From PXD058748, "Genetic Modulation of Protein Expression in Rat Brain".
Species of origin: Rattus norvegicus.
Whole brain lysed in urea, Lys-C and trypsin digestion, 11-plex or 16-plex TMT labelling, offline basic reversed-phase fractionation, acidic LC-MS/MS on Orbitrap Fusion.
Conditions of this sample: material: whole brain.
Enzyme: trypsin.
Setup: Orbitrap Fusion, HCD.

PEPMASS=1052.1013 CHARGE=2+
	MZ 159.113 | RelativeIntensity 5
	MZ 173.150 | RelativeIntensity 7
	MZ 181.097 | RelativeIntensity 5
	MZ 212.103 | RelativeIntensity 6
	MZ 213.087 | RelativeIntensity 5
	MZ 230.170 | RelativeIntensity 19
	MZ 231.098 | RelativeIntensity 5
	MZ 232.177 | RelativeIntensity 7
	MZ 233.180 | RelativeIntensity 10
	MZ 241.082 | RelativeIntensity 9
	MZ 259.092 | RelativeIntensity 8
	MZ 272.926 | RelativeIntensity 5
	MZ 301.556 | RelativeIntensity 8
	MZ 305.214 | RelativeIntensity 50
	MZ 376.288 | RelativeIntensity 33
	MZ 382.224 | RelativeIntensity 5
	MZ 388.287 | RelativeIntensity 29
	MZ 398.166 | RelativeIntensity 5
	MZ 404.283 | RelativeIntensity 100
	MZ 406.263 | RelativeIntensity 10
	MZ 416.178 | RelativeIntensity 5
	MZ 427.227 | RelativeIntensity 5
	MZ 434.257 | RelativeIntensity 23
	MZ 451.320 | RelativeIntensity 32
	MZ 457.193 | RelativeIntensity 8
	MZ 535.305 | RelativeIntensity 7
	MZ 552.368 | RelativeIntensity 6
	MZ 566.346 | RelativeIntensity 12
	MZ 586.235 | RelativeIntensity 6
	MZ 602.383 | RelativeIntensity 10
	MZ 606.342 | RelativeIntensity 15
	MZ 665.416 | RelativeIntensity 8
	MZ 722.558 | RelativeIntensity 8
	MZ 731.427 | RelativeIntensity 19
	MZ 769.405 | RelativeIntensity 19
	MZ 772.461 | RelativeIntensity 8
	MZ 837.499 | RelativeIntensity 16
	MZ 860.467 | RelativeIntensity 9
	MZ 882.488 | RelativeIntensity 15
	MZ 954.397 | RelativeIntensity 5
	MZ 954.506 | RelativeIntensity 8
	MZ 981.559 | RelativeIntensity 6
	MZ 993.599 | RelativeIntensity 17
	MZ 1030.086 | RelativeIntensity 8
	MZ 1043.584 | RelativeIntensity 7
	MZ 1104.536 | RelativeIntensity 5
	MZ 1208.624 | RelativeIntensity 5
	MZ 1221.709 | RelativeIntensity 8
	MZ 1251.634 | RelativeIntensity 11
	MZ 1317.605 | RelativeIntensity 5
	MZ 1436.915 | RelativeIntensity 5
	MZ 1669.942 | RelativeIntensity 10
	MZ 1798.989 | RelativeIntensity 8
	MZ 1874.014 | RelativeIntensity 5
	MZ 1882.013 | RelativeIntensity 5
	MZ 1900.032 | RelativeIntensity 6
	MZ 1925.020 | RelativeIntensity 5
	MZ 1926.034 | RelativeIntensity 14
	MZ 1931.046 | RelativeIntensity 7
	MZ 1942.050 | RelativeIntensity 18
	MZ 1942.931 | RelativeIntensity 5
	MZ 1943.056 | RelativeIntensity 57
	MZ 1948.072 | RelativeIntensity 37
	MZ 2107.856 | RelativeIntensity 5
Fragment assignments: 451.320: y1, 552.368: y2, 837.499: y5, 993.599: y6, 1221.709: y8, 1669.942: y12, 434.257: b1, 535.305: b2, 606.342: b3, 769.405: b4, 882.488: b5, 981.559: b6, 406.263: a1, 1043.584: parent-NH3^2, 305.214: whole tag
Sequence: [TMTpro]-ETAYIVERPSTTK[TMTpro] (confidence 99%)
Modified residues: a TMTpro tag on the N-terminus and a TMTpro tag on K13; Elemental formula: C81[13C]14H157N19[15N]4O29; Calculated mass: 2102.1869 Da; Mass error: +0.6 ppm; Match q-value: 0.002; Observed mass: 2102.188 Da